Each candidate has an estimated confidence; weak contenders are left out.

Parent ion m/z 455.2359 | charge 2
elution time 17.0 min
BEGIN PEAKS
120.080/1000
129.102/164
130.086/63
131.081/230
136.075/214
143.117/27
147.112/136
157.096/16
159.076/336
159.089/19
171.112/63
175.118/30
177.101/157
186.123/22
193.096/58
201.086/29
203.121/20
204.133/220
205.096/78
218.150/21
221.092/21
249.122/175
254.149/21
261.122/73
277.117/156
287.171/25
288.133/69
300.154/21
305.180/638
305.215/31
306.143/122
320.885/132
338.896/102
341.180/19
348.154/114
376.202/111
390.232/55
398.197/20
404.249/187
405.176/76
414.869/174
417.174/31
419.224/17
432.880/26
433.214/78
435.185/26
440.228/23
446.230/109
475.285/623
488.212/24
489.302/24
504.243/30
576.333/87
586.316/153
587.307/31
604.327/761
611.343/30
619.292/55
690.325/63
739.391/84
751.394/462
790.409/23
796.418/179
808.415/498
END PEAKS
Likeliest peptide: TGFQ[+0.9840]AVTGK
Posterior probability: 99%
Next best: n/a
PTMs: deamidation on Q4; Formula: C40H64N10O14; Precursor error: -3.4 ppm; Cleavages seen: 8 of 8; Protein: Eukaryotic translation initiation factor 2 subunit 2 (EIF2S2, P20042); Residues: 316-324; Neutral mass: 908.457 Da
Fragment matches: immonium F = 120.080, y1-H2O = 129.102, y1-NH3 = 130.086, a2 = 131.081, int AV-CO = 143.117, y1 = 147.112, b2 = 159.076, int AV = 171.112, int GF-CO = 177.101, y2-H2O = 186.123, int Q[+0.9840]A = 201.086, y2 = 204.133, int GF = 205.096, int FQ[+0.9840]-CO = 249.122, int FQ[+0.9840] = 277.117, y3-H2O = 287.171, b3-H2O = 288.133, int Q[+0.9840]AV = 300.154, y3 = 305.180, b3 = 306.143, int FQ[+0.9840]A = 348.154, y7++ = 376.202, y4 = 404.249, int GFQ[+0.9840]A = 405.176, b4-H2O = 417.174, b4 = 435.185, precursor-H2O++ = 446.230, y5 = 475.285, b5-H2O = 488.212, y6-H2O = 586.316, y6 = 604.327, y7 = 751.394, y8-H2O = 790.409, y8 = 808.415

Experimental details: Sample source (organism): Homo sapiens. Sample conditions: run type: fraction series; strain: HEK293; material: cells; dose: 1 mg peptide; fraction: 06. Digestion enzyme: trypsin. The method of fragmentation was HCD.